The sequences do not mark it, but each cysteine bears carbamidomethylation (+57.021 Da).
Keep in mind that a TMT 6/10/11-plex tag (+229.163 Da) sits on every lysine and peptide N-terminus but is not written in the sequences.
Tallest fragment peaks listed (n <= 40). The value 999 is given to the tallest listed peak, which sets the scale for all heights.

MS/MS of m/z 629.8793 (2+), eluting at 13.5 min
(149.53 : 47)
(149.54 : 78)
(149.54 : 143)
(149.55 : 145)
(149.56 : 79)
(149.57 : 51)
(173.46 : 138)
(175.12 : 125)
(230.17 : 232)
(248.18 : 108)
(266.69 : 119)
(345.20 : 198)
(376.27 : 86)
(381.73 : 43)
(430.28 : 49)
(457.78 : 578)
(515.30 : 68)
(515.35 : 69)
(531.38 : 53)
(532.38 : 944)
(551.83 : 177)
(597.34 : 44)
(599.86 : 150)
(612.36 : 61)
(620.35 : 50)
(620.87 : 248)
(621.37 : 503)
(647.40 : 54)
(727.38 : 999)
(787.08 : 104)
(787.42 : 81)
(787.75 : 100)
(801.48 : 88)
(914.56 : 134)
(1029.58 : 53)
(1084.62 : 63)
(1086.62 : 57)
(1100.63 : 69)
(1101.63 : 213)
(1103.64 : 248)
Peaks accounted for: y1 +R = 175.12, y2 +K = 532.38, y3 +N[Deamidated] = 647.40, y5 +GP = 801.48, y6 +I = 914.56, y6²⁺ = 457.78, b1 +D = 345.20, b3 +IG = 515.30, b4 +P = 612.36, b5 +N[Deamidated] = 727.38, y2-NH3 = 515.35, a2 = 430.28, precursor-H2O²⁺ = 620.87, precursor-NH3²⁺ = 621.37, intact tag = 230.17
Top candidate: DIGPN[Deamidated]KR
Posterior probability: 0.99
Mods: deamidation on N5
Elemental formula: C49[13C]8H97N13[15N]2O16
Intensity explained: 64%
Bond coverage: 6 of 6
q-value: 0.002
Organism: Homo sapiens
Precursor neutral mass: 1257.744 Da
Residues the ladder does not order: none

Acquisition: Sample: Homo sapiens. The sample: material: sperm from semen; clinical group: normal. The protease used was trypsin. Instrument: Orbitrap Fusion; fragmentation: HCD.